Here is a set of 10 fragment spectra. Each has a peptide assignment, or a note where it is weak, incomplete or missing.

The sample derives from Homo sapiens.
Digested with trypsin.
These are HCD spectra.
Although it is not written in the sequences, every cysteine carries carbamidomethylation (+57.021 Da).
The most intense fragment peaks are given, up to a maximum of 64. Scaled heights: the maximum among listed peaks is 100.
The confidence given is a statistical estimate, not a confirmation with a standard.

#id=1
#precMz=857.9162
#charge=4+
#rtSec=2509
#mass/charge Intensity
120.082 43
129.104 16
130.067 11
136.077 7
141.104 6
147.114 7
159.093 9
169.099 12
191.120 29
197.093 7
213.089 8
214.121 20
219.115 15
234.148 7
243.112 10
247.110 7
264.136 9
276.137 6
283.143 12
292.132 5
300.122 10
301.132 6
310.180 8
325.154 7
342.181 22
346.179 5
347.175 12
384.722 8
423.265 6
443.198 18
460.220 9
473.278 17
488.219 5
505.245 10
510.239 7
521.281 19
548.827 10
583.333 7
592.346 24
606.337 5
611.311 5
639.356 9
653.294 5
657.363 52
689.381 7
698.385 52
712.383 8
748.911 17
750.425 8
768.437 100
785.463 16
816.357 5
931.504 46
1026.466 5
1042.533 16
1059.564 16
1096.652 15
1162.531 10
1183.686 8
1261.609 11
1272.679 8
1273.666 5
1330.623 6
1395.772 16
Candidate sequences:
#1 (+43.01)-AFQYVETHGEVCPANWTPDSPTIKPSPAASK, good, 90%
From protein: Thioredoxin-dependent peroxide reductase, mitochondrial (PRDX3, P30048)
Organism: Homo sapiens
Identified fragments: {"768.44": "y8-NH3", "698.39": "y14++", "657.36": "y7", "120.08": "Imm-F", "592.35": "y12++", "473.28": "y5", "748.91": "y15++", "785.46": "y8", "129.10": "y1-H2O", "1395.77": "y14", "1096.65": "y11", "283.14": "int PAN", "169.10": "int PA", "300.12": "int PDS", "548.83": "y11++", "639.36": "y7-H2O", "264.14": "int QY-CO", "159.09": "Imm-W", "1183.69": "y12", "384.72": "y8-NH3++", "213.09": "int PD", "689.38": "y14-H2O++", "510.24": "b8++", "234.15": "y2", "136.08": "Imm-Y", "147.11": "y1", "141.10": "int PA-CO", "276.14": "int FQ", "301.13": "int NW", "611.31": "int PDSPTI", "292.13": "int QY"}

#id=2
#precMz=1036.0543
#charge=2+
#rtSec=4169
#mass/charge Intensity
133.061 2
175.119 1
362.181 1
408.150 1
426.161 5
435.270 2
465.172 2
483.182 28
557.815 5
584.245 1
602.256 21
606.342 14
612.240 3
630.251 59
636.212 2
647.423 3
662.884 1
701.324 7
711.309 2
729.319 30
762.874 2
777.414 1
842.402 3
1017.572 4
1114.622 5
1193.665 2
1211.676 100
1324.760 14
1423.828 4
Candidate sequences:
#1 QEAGGGFVLPPPGTDLVFLR picked at isotope +1, fair, 80%
#2 Q(+0.98)EAGGGFVLPPPGTDLVFLR, speculative, 5%
The 1 Da shift has two readings: isotope or deamidation.
From protein: Methyl-CpG-binding domain protein 1 (MBD1, Q9UIS9)
Organism: Homo sapiens
Identified fragments, taking the likeliest candidate: {"1211.68": "y11", "630.25": "b7-NH3", "729.32": "b8-NH3", "483.18": "b6-NH3", "606.34": "y11++", "1324.76": "y12", "1114.62": "y10", "426.16": "b5-NH3", "557.82": "y10++", "1017.57": "y9", "1423.83": "y13", "647.42": "y5", "842.40": "b9-NH3", "435.27": "y3", "1193.67": "y11-H2O", "662.88": "y12++", "175.12": "y1"}

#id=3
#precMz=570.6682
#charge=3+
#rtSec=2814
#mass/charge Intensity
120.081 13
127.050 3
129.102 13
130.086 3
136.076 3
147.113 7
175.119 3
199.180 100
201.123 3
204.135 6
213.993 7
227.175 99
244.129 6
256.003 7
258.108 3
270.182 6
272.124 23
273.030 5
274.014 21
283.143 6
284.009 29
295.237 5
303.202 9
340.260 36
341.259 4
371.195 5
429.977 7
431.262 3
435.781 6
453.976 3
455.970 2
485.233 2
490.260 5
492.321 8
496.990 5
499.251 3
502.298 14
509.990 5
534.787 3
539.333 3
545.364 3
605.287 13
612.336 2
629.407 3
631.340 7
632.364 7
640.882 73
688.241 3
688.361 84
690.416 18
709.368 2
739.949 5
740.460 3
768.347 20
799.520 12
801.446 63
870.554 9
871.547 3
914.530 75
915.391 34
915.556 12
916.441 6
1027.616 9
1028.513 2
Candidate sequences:
#1 (+43.01)-RDVRILLLGEAQVGK, good, 90%
From protein: Mitochondrial Rho GTPase 2 (RHOT2, Q8IXI1)
Organism: Homo sapiens
Identified fragments: {"688.36": "y7", "914.53": "y9", "801.45": "y8", "340.26": "int ILL", "502.30": "y5", "129.10": "y1-H2O", "303.20": "y3", "1027.62": "y10", "631.34": "y6", "147.11": "y1", "204.14": "y2", "371.20": "int LGEA", "431.26": "y4", "258.11": "int GEA", "130.09": "y1-NH3"}

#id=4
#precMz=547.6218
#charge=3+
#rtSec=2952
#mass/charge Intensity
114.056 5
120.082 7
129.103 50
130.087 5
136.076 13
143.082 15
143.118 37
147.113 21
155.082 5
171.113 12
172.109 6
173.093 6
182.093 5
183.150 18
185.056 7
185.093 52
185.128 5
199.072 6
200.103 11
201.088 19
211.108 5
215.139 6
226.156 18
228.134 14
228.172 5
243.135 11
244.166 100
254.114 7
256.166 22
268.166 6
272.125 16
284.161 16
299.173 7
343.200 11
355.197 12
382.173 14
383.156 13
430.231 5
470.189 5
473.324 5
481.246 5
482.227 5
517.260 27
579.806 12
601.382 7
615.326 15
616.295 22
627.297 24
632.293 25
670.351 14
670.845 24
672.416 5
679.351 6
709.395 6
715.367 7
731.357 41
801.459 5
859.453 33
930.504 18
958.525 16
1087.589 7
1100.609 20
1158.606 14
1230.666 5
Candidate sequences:
#1 (+42.01)-AAVQAAEVKVDGSEPK, firm, 99%
From protein: Lysine--tRNA ligase (KARS1, Q15046)
Organism: Homo sapiens
Identified fragments: {"244.17": "y2", "185.09": "b2", "129.10": "y1-H2O", "731.36": "y7", "143.12": "int AV-CO", "859.45": "y8", "517.26": "y5", "632.29": "y6", "670.85": "y13-NH3++", "256.17": "a3", "147.11": "y1", "201.09": "int AE", "226.16": "y2-H2O", "272.13": "int AAE", "284.16": "b3", "958.53": "y9", "143.08": "int AA", "615.33": "y12++", "228.13": "int VQ", "670.35": "y13-H2O++", "1158.61": "y11", "355.20": "y3-H2O", "579.81": "y11++", "171.11": "int AV", "200.10": "int QA", "343.20": "int KVD", "299.17": "int AVQ", "254.11": "int AAE-H2O", "172.11": "int QA-CO", "679.35": "y13++", "173.09": "int AE-CO", "430.23": "y8++", "114.06": "b1", "228.17": "int VK", "130.09": "y1-NH3"}

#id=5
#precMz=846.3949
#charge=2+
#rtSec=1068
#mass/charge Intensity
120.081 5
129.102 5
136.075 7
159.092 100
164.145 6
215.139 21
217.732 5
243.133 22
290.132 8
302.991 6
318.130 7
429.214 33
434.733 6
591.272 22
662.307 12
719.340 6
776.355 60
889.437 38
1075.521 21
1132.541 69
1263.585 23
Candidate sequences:
#1 LEWMGWINAGN(+0.98)GNTK, good, 85%
#2 LEWMGWINAGNGN(+0.98)TK, speculative, 10%
Positional isomers that this scan does not fully resolve.
From protein: Immunoglobulin heavy variable 1-3 (IGHV1-3, A0A0C4DH29)
Organism: Homo sapiens
Identified fragments, taking the likeliest candidate: {"159.09": "Imm-W", "1132.54": "y11", "776.36": "y8", "889.44": "y9", "429.21": "b3", "1263.59": "y12", "591.27": "y6", "243.13": "b2", "1075.52": "y10", "215.14": "a2", "662.31": "y7", "290.13": "int WM-CO", "318.13": "int WM", "129.10": "y1-H2O"}

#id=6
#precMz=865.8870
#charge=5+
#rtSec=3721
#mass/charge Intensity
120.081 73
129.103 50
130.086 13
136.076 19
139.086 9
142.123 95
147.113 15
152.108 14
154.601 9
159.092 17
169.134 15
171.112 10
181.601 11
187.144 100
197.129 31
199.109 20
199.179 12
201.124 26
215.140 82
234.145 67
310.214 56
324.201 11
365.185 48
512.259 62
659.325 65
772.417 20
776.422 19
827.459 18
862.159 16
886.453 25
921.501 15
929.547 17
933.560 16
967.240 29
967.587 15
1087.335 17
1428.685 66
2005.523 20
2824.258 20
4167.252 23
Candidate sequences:
#1 ITLLSALVETRTIVRFNRPFLMIIVPTDTQNIFFMSK, good, 90%
From protein: Alpha-1-antichymotrypsin (SERPINA3, P01011)
Organism: Homo sapiens
Identified fragments: {"187.14": "a2", "215.14": "b2", "120.08": "Imm-F", "234.15": "y2", "1428.69": "y12", "659.33": "y5", "512.26": "y4", "310.21": "b3-H2O", "129.10": "y1-H2O", "365.19": "y3", "197.13": "b2-H2O", "201.12": "int LS", "886.45": "y7", "772.42": "y6", "199.11": "int PT", "933.56": "b24+++", "147.11": "y1", "130.09": "y1-NH3", "171.11": "int PT-CO"}

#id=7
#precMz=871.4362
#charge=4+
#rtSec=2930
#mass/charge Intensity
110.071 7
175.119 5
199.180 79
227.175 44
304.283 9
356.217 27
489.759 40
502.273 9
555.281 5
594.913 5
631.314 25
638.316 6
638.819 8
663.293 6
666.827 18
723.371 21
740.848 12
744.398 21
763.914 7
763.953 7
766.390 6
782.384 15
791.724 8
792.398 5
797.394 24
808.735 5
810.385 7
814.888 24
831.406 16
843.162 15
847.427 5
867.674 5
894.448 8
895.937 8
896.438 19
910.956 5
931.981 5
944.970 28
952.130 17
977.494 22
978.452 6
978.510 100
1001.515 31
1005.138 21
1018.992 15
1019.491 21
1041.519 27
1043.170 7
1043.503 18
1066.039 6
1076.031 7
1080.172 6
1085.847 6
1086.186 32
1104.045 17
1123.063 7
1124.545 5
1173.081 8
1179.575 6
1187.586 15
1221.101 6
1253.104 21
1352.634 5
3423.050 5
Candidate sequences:
#1 IIELCHQFPHGITDQVIQNEMPHIEAQQR picked at isotope +1, good, 90%
From protein: DNA-directed RNA polymerase III subunit RPC6 (POLR3F, Q9H1D9)
Organism: Homo sapiens
Identified fragments: {"978.51": "y8", "199.18": "a2", "227.18": "b2", "489.76": "y8++", "1086.19": "y27+++ 13C", "1001.52": "b17++", "944.97": "b16++", "356.22": "b3", "1041.52": "b8", "631.31": "y5", "797.39": "y13++", "1019.49": "y17++ 13C", "1005.14": "y25+++", "723.37": "b12++", "744.40": "y6", "666.83": "b11++", "1104.05": "y19++", "831.41": "b14++", "782.38": "y26++++", "1018.99": "y17++", "740.85": "y12++", "502.27": "y4", "638.82": "b10++ 13C", "894.45": "b7", "791.72": "b20+++", "110.07": "Imm-H", "1221.10": "y21++", "638.32": "b10++", "1085.85": "y27+++", "766.39": "b6", "1352.63": "y11", "555.28": "y9++", "175.12": "y1", "910.96": "y15++"}

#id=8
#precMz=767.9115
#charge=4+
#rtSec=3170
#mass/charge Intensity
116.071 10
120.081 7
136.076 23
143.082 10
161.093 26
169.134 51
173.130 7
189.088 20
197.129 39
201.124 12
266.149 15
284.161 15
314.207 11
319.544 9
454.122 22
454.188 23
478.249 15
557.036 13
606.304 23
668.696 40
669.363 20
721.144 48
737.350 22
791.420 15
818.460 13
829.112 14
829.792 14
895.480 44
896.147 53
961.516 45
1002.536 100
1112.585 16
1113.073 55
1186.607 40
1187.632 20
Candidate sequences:
#1 STPVSILFGYPLSERKQMALLMQMTAR, good, 90%
From protein: Ankyrin repeat domain-containing protein 12 (ANKRD12, Q6UB98)
Organism: Homo sapiens
Identified fragments: {"1002.54": "y17++", "895.48": "y23+++", "668.70": "y17+++", "161.09": "a2", "136.08": "Imm-Y", "606.30": "y5", "737.35": "y6", "189.09": "b2", "1112.59": "y19++", "284.16": "int PVS", "478.25": "y4", "314.21": "int SIL", "120.08": "Imm-F"}

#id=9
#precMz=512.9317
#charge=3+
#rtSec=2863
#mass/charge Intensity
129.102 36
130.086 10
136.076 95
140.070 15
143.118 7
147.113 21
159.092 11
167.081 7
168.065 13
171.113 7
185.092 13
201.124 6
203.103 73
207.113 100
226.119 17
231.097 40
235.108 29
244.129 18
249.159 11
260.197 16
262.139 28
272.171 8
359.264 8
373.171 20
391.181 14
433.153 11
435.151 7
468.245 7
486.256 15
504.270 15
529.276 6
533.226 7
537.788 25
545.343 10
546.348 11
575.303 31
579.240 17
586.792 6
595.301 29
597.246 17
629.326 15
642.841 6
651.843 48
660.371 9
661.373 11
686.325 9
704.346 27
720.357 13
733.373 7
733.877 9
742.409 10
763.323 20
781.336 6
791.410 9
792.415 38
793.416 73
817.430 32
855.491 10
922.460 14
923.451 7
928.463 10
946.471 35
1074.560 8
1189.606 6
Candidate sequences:
#1 AYIDKEIEALQ(+0.98)DK, firm, 99%
From protein: Extracellular sulfatase Sulf-1 (SULF1, Q8IWU6)
Organism: Homo sapiens
Identified fragments: {"207.11": "a2", "136.08": "Imm-Y", "651.84": "y11++", "129.10": "y1-H2O", "946.47": "y8", "817.43": "y7", "575.30": "y5", "235.11": "b2", "595.30": "y10++", "262.14": "y2", "704.35": "y6", "537.79": "y9++", "147.11": "y1", "373.17": "y3-H2O", "244.13": "y2-H2O", "486.26": "y4-H2O", "504.27": "y4", "629.33": "b11-H2O++", "391.18": "y3", "720.36": "b6", "928.46": "y8-H2O", "130.09": "y1-NH3", "733.88": "y12++ 13C", "1074.56": "y9", "733.37": "y12++", "642.84": "y11-H2O++", "586.79": "y10-NH3++", "529.28": "y9-NH3++"}

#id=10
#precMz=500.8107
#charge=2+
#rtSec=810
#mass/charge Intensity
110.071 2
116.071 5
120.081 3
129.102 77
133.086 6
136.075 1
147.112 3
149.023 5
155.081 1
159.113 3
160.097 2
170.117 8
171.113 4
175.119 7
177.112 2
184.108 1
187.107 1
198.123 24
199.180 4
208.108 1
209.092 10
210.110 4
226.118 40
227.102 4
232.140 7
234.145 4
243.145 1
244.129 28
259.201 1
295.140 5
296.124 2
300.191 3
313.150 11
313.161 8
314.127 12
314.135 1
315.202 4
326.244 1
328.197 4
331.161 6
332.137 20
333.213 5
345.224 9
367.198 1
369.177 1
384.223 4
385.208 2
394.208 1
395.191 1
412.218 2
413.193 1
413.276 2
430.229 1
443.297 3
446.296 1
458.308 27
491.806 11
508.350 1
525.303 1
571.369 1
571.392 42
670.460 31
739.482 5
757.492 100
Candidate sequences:
#1 N(+0.98)KSVILLGR, firm, 99%
From protein: Prostate-specific antigen (KLK3, P07288)
Organism: Homo sapiens
Identified fragments: {"757.49": "y7", "571.39": "y5", "226.12": "b2-H2O", "670.46": "y6", "244.13": "b2", "458.31": "y4", "313.15": "b3-H2O", "491.81": "p-H2O++", "345.22": "y3", "175.12": "y1", "232.14": "y2", "331.16": "b3", "739.48": "y7-H2O", "227.10": "b2-NH3", "171.11": "int LG", "328.20": "y3-NH3", "315.20": "int KSV", "159.11": "int SV-CO", "300.19": "int SVI", "443.30": "y8++", "412.22": "b4-H2O", "413.28": "int SVIL", "187.11": "int SV", "314.14": "b3-NH3", "430.23": "b4", "525.30": "b5-H2O", "326.24": "int VIL"}